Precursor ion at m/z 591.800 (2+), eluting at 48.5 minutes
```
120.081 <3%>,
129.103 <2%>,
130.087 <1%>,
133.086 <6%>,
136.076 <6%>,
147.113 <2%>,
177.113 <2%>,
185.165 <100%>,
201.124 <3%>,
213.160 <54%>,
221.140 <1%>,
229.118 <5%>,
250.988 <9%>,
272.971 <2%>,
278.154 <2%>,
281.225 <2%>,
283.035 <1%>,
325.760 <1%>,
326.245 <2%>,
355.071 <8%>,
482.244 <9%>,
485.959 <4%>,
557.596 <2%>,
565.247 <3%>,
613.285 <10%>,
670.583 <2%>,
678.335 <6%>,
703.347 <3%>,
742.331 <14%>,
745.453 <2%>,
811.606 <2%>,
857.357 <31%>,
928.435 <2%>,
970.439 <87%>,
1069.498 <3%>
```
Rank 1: LVIDEMGFMK, probability 99%
Modified residues: none; Monoisotopic mass: 1181.5825 Da; Explained intensity: 84%; Backbone bonds with an ion: 8 of 9; Source protein: Tubulin polyglutamylase TTLL7 (TTLL7, Q6ZT98); Location: 55-64; Organism: Homo sapiens; Measured neutral mass: 1181.585 Da; Order not shown by the fragments: G7-F8
Peak identities:
ion	m/z
y1 +K	147.113
y2 +M	278.154
y4 +GF	482.244
y5 +M	613.285
y6 +E	742.331
y7 +D	857.357
y8 +I	970.439
y9 +V	1069.498
b2 +LV	213.160
b3 +I	326.245
y1-H2O	129.103
y1-NH3	130.087
a2	185.165
int(ID-CO)	201.124
int(ID)	229.118
imm(F)	120.081

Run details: The sample analysed here came from Homo sapiens. Proteolysis was carried out with trypsin. Peptides were fragmented with HCD.